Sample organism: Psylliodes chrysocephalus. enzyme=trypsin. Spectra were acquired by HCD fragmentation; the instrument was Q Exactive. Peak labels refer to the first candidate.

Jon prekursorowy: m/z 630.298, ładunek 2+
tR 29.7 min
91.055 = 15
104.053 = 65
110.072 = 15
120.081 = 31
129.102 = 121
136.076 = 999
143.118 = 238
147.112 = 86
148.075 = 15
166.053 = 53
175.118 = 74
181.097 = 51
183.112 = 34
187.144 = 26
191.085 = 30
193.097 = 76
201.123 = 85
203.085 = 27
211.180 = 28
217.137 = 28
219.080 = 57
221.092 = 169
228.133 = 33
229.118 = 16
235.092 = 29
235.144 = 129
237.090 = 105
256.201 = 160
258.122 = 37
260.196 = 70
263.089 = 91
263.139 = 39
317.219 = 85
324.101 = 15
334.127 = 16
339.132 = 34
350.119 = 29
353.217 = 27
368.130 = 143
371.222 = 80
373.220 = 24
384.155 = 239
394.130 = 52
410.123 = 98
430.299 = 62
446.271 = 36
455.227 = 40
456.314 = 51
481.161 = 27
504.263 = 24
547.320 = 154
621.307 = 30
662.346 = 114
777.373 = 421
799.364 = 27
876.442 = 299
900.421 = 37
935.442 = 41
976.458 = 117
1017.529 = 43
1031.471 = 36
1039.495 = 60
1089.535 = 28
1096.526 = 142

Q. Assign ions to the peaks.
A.
m/z 175.118: y1
m/z 446.271: y4
m/z 547.320: y5
m/z 662.346: y6
m/z 777.373: y7
m/z 876.442: y8
m/z 1039.495: y9
m/z 1096.526: y10
m/z 221.092: b2
m/z 384.155: b3
m/z 193.097: a2
m/z 235.144: internal-YV-28
m/z 263.139: internal-YV
m/z 136.076: immonium Y

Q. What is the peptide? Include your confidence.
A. {"YGYVDDTGTLR": "secure, 99%"}